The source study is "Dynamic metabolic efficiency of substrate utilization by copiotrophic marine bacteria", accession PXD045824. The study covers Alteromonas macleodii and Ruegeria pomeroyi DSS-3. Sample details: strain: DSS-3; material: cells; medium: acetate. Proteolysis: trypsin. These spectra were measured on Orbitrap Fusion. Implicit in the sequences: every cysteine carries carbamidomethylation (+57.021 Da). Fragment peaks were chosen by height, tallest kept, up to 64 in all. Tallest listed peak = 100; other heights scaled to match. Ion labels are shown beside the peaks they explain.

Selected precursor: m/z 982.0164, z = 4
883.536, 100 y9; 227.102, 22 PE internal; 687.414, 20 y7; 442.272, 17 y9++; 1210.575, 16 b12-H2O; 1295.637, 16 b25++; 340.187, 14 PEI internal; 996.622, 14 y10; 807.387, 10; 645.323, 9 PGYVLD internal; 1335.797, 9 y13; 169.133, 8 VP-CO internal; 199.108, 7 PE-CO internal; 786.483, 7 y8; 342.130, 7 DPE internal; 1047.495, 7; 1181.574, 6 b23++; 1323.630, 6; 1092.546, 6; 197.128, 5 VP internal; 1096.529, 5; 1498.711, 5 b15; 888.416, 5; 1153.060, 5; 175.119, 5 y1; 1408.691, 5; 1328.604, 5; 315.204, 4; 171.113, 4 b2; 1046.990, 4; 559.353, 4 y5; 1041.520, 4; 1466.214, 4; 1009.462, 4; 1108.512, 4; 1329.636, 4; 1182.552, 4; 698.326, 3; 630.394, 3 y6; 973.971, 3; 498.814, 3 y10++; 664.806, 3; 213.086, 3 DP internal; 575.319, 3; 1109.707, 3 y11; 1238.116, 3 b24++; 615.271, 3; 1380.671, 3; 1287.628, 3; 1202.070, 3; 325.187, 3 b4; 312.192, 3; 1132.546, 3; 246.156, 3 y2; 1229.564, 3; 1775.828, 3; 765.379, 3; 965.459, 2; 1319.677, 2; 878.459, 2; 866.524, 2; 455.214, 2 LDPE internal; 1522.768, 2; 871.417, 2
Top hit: AVPGAYCTLSHAGNVPVHNPGYVLDPEILPVGASILAR (0.90)
Mods: only the fixed ones | Formula: C177H278N48O51S | Mass error: +0.2 ppm | Species: Ruegeria pomeroyi